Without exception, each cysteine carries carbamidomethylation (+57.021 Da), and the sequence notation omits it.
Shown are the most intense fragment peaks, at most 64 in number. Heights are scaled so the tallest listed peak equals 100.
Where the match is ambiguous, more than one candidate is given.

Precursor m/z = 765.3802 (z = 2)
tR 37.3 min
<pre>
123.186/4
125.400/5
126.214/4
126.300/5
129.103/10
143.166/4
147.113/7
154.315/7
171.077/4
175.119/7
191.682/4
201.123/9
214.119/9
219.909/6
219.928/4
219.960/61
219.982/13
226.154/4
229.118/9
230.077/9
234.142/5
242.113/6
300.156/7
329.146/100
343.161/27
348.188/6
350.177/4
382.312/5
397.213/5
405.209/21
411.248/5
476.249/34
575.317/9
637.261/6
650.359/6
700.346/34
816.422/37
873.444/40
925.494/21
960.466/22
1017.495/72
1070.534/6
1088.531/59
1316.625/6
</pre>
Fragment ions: 147.11 (y1) | 234.14 (y2) | 348.19 (y3) | 405.21 (y4) | 476.25 (y5) | 575.32 (y6) | 816.42 (y9) | 873.44 (y10) | 960.47 (y11) | 1017.50 (y12) | 1088.53 (y13) | 214.12 (b2) | 329.15 (b3) | 129.10 (y1-H2O) | 1070.53 (y13-H2O) | 201.12 (DL-CO internal) | 229.12 (DL internal) | 230.08 (ND internal) | 242.11 (SGP internal) | 300.16 (DLA internal) | 343.16 (NDL internal)
Peptide call: VNDLAGSGPGSVAGNSK
Assignment confidence: near certain
Modifications: none
Formula: C62H104N20O25
Bonds covered: 13 of 16
Protein: Uncharacterized protein, isoform C (Rer1, A0A140SRF8)
Protein positions: 187-203
Species: Drosophila melanogaster
Precursor neutral mass: 1528.746 Da

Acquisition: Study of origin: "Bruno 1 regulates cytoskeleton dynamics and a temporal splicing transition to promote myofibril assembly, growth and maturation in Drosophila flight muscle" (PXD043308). The sample under study is from Drosophila melanogaster. Experimental condition: material: flight muscle. Proteolysis: trypsin. The peptide ions were fragmented by HCD; the mass spectrometer was Q Exactive HF.